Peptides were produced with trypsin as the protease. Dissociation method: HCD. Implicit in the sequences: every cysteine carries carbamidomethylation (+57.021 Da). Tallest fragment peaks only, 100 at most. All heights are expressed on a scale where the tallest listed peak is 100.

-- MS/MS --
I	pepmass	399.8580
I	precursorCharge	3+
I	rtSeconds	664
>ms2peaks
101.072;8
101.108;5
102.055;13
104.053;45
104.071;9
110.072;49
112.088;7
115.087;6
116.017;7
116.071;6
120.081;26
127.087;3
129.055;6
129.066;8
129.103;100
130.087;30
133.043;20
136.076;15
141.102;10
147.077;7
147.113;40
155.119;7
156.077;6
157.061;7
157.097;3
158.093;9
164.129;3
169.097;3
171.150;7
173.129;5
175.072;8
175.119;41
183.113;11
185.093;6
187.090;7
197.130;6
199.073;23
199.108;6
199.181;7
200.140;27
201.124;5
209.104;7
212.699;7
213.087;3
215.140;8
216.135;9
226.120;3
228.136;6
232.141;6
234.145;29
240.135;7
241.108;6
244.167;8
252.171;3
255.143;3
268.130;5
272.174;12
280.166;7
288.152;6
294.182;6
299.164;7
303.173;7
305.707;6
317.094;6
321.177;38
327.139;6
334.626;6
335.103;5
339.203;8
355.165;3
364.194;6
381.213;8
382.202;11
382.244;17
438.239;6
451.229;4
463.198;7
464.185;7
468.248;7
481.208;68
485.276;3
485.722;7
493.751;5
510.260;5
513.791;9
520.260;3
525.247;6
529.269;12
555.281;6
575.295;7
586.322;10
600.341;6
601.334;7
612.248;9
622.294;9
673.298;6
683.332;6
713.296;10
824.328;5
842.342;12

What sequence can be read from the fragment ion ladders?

The precursor at m/z 399.8580, charge 3+, has a neutral mass of 1196.552 Da.

y ions read from the C-terminal end; the starting point is water plus a proton (19.018):
y1 147.113: +128.095 = K
y2 234.145: +87.032 = S
y3 321.177: +87.032 = S
y4 481.208: +160.031 = C(+57.02)
y5 612.248: +131.040 = M
y6 713.296: +101.048 = T
y7 842.342: +129.046 = E
Step from the last y ion to MH+: 355.22 = a gap, not read here

Here is the b series, read from the N-terminus and starting from a proton (1.007):
b2 228.136: +227.129 = a gap (could be A + R, or L/I + N, or Q + V, in either order)
b4 485.276: +257.140 = a gap (could be E + K, or R + T, in either order)
b5 586.322: +101.046 = T

b 228.136 plus y 842.342 differs from the neutral mass plus two protons by 128.09 = K

These singly charged ions give only part of the sequence: (227.129 Da)KETMCSSK.

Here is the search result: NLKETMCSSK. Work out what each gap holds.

NL accounts for the 227.129 gap (calc. 227.127).
Calculated mass 1196.553 Da; observed 1196.552 Da.

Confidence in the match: 99%
Interpreted peaks:
y(1) 147.113
y(2) 234.145
y(3) 321.177
y(4) 481.208
y(4)++ 241.108
y(5) 612.248
y(6) 713.296
y(7) 842.342
y(8)++ 485.722
b(2) 228.136
b(4) 485.276
b(5) 586.322
y(1)-H2O 129.103
y(1)-NH3 130.087
y(2)-H2O 216.135
y(4)-H2O 463.198
y(4)-NH3 464.185
y(7)-H2O 824.328
b(3)-NH3 339.203
b(4)-NH3 468.248
a(2) 200.140
internal CSS-H2O 317.094
internal CSS 335.103
K immonium 101.108
E immonium 102.055
M immonium 104.053
C(cam) immonium 133.043